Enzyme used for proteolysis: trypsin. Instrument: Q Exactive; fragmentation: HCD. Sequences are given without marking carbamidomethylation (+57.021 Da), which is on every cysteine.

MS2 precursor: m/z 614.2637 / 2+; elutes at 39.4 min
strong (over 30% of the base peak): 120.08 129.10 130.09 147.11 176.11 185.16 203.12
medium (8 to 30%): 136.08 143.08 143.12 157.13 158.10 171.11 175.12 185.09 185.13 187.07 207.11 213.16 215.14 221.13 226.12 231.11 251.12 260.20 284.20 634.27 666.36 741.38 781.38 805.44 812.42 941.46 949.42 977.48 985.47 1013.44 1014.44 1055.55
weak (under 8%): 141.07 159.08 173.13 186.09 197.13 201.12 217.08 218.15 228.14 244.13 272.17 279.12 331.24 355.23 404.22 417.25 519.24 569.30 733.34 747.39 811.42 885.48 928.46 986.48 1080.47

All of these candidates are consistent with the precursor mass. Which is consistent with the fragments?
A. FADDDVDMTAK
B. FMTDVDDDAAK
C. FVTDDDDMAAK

FMTDVDDDAAK, candidate B. Matched fragment ions of the b and y series: 2 for A, 8 for B and 2 for C.

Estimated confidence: very strong
Fragment assignments: 147.11 -> y(1) +K, 218.15 -> y(2) +A, 404.22 -> y(4) +DA, 519.24 -> y(5) +D, 634.27 -> y(6) +D, 733.34 -> y(7) +V, 949.42 -> y(9) +TD, 279.12 -> b(2) +FM, 129.10 -> y(1)-H2O, 130.09 -> y(1)-NH3, 201.12 -> y(2)-NH3, 251.12 -> a(2), 120.08 -> imm. F